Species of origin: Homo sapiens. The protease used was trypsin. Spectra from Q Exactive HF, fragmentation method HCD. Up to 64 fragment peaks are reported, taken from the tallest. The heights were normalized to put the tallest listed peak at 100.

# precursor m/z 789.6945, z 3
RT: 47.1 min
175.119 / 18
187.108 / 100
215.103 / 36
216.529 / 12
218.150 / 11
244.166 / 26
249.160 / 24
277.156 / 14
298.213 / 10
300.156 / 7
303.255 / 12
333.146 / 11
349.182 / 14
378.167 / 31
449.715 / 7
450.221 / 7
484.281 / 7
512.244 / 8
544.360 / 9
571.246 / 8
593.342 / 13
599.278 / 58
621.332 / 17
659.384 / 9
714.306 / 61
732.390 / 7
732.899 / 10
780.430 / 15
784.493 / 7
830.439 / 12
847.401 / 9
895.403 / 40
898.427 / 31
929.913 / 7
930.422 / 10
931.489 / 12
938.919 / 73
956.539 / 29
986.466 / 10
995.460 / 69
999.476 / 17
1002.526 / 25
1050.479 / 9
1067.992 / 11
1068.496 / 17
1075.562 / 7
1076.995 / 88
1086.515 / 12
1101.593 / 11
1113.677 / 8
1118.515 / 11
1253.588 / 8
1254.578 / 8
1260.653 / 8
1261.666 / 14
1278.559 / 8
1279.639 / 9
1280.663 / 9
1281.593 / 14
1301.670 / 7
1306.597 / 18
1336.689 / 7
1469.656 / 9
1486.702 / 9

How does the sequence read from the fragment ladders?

Precursor: m/z 789.6945; charge: 3+; neutral mass: 2366.062 Da.

With water plus a proton (19.018) as the starting point, the y ladder from the C-terminus reads:
y1 175.119: +156.101 = R
y3 349.182: +174.063 = a gap that could be A + C, or S + S
y4 512.244: +163.062 = Y
y5 599.278: +87.034 = S
y6 714.306: +115.028 = D
y ion 898.427: +184.121 = a gap that could be A + L/I
y ion 999.476: +101.049 = T
y ion 1086.515: +87.039 = S
y ion 1306.597: +220.082 = a gap that could be G + Y
Last y -> MH+ (whole peptide): 1060.47 = a gap of unknown composition

b ions: N-terminus first, starting mass one proton (1.007):
b2 215.103: +214.096 = a gap that could be D + V
b3 378.167: +163.064 = Y
b ion 1118.515: +740.348 = a gap of unknown composition
b ion 1469.656: +351.141 = a gap of unknown composition

Given the precursor mass, the b ion at 378.167 and the y ion at 1306.597 break bonds that are 683.31 apart: a gap of unknown composition
Given the precursor mass, the b ion at 1118.515 and the y ion at 1306.597 break bonds that are 57.04 apart: G
Given the precursor mass, the b ion at 1118.515 and the y ion at 1086.515 break bonds that are 163.05 apart: Y

Together the steps give [214.096]Y[683.31]GYST[184.121]DSY[174.063]R, with each open stretch written as its mass.

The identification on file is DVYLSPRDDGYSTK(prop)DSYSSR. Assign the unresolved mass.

The gap of 214.096 is DV, calculated 214.095.
The gap of 683.31 is LSPRDD, calculated 683.324.
The gap of 184.121 is K(prop), calculated 184.121.
The gap of 174.063 is SS, calculated 174.064.
Calculated mass 2366.066 Da; observed 2366.062 Da.

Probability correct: 90%
Annotation: 175.119 is y1, 187.108 is a2, 215.103 is b2, 249.160 is int YL-28, 277.156 is int YL, 300.156 is int K(prop)D, 349.182 is y3, 378.167 is b3, 449.715 is y7^2+, 450.221 is y7^2+ isotope, 512.244 is y4, 599.278 is y5, 714.306 is y6, 895.403 is y15^2+, 898.427 is y7, 929.913 is y16-18^2+, 930.422 is y16-18^2+ isotope, 938.919 is y16^2+, 986.466 is y17-18^2+, 995.460 is y17^2+, 999.476 is y8, 1067.992 is y18-18^2+, 1068.496 is y9-18, 1076.995 is y18^2+, 1086.515 is y9, 1118.515 is b10, 1306.597 is y11, 1469.656 is b13